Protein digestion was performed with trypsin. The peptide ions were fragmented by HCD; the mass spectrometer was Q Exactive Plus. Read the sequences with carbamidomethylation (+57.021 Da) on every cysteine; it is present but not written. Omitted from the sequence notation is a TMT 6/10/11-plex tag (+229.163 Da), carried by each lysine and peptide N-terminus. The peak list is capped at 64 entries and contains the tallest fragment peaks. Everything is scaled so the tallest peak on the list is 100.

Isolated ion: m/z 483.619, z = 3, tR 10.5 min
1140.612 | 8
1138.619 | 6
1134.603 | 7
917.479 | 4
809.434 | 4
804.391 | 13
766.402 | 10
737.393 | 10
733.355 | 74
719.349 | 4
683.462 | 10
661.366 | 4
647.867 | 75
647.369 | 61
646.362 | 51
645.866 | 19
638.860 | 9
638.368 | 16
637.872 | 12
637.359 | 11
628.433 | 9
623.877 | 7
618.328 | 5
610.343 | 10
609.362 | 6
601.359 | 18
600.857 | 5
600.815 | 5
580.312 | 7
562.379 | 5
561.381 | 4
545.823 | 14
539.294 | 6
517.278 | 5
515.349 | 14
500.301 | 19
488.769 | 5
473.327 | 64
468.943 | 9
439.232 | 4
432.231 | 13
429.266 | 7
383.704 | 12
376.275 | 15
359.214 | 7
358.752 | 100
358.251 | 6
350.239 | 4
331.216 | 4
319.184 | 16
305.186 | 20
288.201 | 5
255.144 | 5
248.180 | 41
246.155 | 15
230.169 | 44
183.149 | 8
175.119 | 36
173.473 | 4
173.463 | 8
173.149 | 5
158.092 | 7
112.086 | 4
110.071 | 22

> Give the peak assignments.
175.119 (y1), 358.752 (y4^2), 545.823 (y8^2), 359.214 (b1), 517.278 (b3), 618.328 (b4), 733.355 (b5), 804.391 (b6), 917.479 (b7), 637.872 (b8^2), 158.092 (y1-NH3), 515.349 (y2-NH3), 628.433 (y3-NH3), 350.239 (y4-NH3^2), 331.216 (a1), 112.086 (immonium R-NH3), 230.169 (whole tag), 638.368 (b8^2 13C)

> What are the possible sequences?
EGTTDALKR (confidence 99%)

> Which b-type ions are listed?
b1, b3, b4, b5, b6, b7 and b8.